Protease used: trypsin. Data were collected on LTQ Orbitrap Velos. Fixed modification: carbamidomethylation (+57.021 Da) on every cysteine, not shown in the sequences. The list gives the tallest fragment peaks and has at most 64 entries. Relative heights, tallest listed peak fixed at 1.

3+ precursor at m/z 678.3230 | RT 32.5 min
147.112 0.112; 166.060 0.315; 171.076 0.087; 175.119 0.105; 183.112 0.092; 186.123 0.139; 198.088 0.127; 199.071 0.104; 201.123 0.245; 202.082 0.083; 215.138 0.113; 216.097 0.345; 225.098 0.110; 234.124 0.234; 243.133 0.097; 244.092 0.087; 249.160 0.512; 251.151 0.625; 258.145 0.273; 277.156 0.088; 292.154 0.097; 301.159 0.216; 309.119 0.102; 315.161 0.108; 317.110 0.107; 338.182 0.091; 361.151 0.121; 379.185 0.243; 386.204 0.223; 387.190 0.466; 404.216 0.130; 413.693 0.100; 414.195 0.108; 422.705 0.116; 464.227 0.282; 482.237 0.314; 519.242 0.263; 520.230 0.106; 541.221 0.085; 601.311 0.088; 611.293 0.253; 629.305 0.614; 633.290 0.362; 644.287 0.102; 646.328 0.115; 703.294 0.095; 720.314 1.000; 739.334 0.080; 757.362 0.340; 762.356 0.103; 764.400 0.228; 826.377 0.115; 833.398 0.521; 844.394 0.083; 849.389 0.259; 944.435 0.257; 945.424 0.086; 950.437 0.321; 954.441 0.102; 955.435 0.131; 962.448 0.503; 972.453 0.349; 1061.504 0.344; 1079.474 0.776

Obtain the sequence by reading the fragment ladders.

For the precursor at m/z 678.3230 in charge state 3+, the neutral mass is 2031.947 Da.

From the C-terminus, the y series, with water plus one proton (19.018) as its origin:
y1 147.112: +128.094 = K
y3 404.216: +257.104 = a mass that would fit A + W, or E + Q
y4 519.242: +115.026 = D
y5 633.290: +114.048 = N
y6 720.314: +87.024 = S
y7 833.398: +113.084 = L/I
y8 962.448: +129.050 = E
y9 1061.504: +99.056 = V
Whole peptide (MH+) minus the last y ion: 971.45 = a gap of unknown composition

b series | from N-terminus | start H+ (1.007):
b2 251.151: +250.144 = a mass that would fit H + L/I
b3 338.182: +87.031 = S
b5 482.237: +144.055 = a mass that would fit G + S
b6 629.305: +147.068 = F
b7 757.362: +128.057 = Q
b8 844.394: +87.032 = S
b9 972.453: +128.059 = Q

Reading, N- to C-terminus: <250.144>S<144.055>FQSQVELSND<257.104>K (unresolved stretches are given as masses). I and L are not distinguished.

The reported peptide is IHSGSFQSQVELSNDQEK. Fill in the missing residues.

IH weighs 250.143, for the gap of 250.144.
GS weighs 144.053, for the gap of 144.055.
QE weighs 257.101, for the gap of 257.104.
The whole peptide comes to 2031.950 Da, against 2031.947 measured.

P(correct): 99%
Matched peaks: y6 720.314, b2 251.151, b6 629.305, y7 833.398, y8 962.448, y3-NH3 387.190, y5 633.290, b9 972.453, QS internal 216.097, y9 1061.504, b7 757.362, b5 482.237, b5-H2O 464.227, y2-H2O 258.145, y4 519.242, y8-H2O 944.435, b6-H2O 611.293, LS internal 201.123, b7^2+ 379.185, y3-H2O 386.204, b9-NH3 955.435, y3 404.216, QS-H2O internal 198.088, b8^2+ 422.705, b8-H2O 826.377, EL-CO internal 215.138, y1 147.112, HS internal 225.098, b6^2+ 315.161, SND internal 317.110, b9-H2O 954.441, b8-H2O^2+ 413.693, EL internal 243.133, y6-NH3 703.294, LS-H2O internal 183.112, b3 338.182, a6 601.311, DQ internal 244.092, y8-NH3 945.424, b8 844.394, SN internal 202.082